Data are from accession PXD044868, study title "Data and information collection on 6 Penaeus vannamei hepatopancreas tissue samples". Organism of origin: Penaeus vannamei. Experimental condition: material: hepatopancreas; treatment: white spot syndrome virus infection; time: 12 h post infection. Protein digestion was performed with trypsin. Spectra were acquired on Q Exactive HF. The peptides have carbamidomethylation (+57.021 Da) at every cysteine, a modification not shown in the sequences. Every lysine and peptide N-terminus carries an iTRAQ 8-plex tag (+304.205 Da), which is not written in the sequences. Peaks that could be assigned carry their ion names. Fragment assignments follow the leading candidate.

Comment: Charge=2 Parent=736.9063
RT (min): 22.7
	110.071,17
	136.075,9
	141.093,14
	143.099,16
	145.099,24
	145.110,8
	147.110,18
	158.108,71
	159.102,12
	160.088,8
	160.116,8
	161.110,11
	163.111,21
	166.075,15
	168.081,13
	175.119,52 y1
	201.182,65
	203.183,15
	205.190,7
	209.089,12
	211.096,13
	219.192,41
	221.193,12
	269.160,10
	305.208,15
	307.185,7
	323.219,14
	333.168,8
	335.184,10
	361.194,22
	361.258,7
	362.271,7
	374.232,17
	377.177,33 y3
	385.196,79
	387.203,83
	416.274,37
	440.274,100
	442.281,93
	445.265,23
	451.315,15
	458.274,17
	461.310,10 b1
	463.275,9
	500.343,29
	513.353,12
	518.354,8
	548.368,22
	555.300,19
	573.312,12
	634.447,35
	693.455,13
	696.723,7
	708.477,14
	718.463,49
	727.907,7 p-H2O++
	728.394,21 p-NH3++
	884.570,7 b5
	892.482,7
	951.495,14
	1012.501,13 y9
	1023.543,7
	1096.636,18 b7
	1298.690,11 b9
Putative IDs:
- RPNIVPDSDR (0.30)
- none of these (0.70)
Neutral mass: 1471.798 Da